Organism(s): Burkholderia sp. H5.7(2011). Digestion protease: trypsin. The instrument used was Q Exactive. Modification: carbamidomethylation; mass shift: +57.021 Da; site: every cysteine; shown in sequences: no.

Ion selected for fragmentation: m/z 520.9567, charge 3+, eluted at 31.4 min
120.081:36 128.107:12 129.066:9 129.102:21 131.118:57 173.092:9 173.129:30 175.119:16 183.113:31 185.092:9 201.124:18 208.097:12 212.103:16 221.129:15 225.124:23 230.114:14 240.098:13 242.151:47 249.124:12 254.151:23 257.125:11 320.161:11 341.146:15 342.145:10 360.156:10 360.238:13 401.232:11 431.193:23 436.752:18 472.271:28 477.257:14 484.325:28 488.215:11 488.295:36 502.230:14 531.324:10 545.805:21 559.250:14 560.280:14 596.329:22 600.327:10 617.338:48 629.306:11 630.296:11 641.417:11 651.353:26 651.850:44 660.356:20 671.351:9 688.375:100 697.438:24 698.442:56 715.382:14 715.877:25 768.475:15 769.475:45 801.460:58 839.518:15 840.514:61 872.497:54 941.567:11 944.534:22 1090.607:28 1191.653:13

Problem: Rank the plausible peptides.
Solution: IQQTFAALAEQGRK
ID confidence: 99%

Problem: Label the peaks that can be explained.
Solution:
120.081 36 imm(F)
128.107 12 none
129.066 9 none
129.102 21 y1-H2O
131.118 57 none
173.092 9 none
173.129 30 none
175.119 16 none
183.113 31 none
185.092 9 none
201.124 18 none
208.097 12 none
212.103 16 internal-QT-H2O
221.129 15 internal-TF-CO
225.124 23 b2-NH3
230.114 14 internal-QT
240.098 13 none
242.151 47 b2
249.124 12 internal-TF
254.151 23 none
257.125 11 internal-QQ
320.161 11 internal-TFA
341.146 15 none
342.145 10 none
360.156 10 none
360.238 13 y3
401.232 11 y7++
431.193 23 none
436.752 18 y8++
472.271 28 y9++
477.257 14 none
484.325 28 none
488.215 11 none
488.295 36 y4
502.230 14 none
531.324 10 none
545.805 21 y10++
559.250 14 none
560.280 14 none
596.329 22 y11++
600.327 10 none
617.338 48 y5
629.306 11 none
630.296 11 none
641.417 11 none
651.353 26 y12-H2O++
651.850 44 y12-NH3++
660.356 20 y12++
671.351 9 b6-H2O
688.375 100 y6
697.438 24 none
698.442 56 none
715.382 14 y13-H2O++
715.877 25 y13-NH3++
768.475 15 none
769.475 45 none
801.460 58 y7
839.518 15 none
840.514 61 none
872.497 54 y8
941.567 11 none
944.534 22 none
1090.607 28 y10
1191.653 13 y11